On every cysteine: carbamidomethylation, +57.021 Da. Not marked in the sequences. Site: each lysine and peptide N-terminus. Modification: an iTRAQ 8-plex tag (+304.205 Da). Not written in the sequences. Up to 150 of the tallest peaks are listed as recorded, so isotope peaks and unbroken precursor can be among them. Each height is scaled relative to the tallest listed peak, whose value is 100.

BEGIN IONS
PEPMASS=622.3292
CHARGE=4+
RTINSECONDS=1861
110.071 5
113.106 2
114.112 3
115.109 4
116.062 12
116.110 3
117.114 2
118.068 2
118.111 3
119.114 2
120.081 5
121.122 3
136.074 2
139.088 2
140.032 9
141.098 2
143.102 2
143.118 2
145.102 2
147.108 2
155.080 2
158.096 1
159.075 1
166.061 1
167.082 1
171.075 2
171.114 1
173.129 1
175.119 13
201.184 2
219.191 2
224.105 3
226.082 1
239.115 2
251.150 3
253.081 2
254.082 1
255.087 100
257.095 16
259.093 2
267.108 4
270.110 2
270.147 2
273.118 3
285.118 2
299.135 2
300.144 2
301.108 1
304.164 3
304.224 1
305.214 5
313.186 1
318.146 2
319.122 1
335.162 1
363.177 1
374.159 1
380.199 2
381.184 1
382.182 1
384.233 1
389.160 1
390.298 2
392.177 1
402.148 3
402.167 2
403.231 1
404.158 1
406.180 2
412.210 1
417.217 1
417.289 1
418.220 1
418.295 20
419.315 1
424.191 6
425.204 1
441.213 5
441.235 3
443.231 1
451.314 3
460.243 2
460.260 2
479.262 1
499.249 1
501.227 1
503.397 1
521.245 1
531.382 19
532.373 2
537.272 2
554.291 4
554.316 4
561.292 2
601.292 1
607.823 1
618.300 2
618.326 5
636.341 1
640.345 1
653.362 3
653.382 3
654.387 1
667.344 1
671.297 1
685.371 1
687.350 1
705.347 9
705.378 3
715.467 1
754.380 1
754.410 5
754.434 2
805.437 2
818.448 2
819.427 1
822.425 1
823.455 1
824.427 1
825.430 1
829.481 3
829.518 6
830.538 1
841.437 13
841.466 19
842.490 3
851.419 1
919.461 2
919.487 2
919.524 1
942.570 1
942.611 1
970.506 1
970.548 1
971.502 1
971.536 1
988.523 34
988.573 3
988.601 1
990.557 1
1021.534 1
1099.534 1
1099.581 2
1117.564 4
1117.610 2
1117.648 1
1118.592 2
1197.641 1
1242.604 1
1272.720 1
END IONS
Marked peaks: y1 = 175.119 | y3 = 403.231 | y4 = 460.243 | y5 = 561.292 | y6 = 618.326 | y7 = 705.347 | y8 = 818.448 | y9 = 919.487 | y11 = 1117.564 | y12²⁺ = 607.823 | y13²⁺ = 636.341 | b1 = 418.295 | b2 = 531.382 | b4 = 715.467 | b6 = 829.518 | b7 = 942.611 | b11 = 1272.720 | y2-NH3 = 273.118 | y4-NH3 = 443.231 | y6-NH3 = 601.292 | y7-H2O = 687.350 | y11-H2O = 1099.581 | a1 = 390.298 | a2 = 503.397 | internal DGP = 270.110 | internal PSGG = 299.135 | internal PSGGIS = 499.249 | cleaved tag = 305.214 | reporter ion = 113.106 | reporter ion = 114.112 | reporter ion = 115.109 | reporter ion = 116.110 | reporter ion = 117.114 | reporter ion = 118.111 | reporter ion = 119.114 | reporter ion = 121.122
Top candidate: ILPSGGISADGPPTTLSGTGIDR
Estimated confidence: 99%
Elemental formula: C100[13C]7H180N29[15N]O37
Monoisotopic mass: 2485.3331 Da
Error: -18.2 ppm
Intensity explained: 25%
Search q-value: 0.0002
Neutral mass: 2485.288 Da
Order taken from the database: P3-S4, S8-D10, P13-T14, I21-D22

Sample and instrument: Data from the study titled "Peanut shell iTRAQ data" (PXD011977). The origin of the sample is Arachis hypogaea. Conditions of this sample: run type: fraction series; material: shell; extract: high-pH reversed-phase peptide fraction; itraq channels: mixed treatment conditions. Protein digestion was performed with trypsin. What were the spectra measured on? TripleTOF 5600.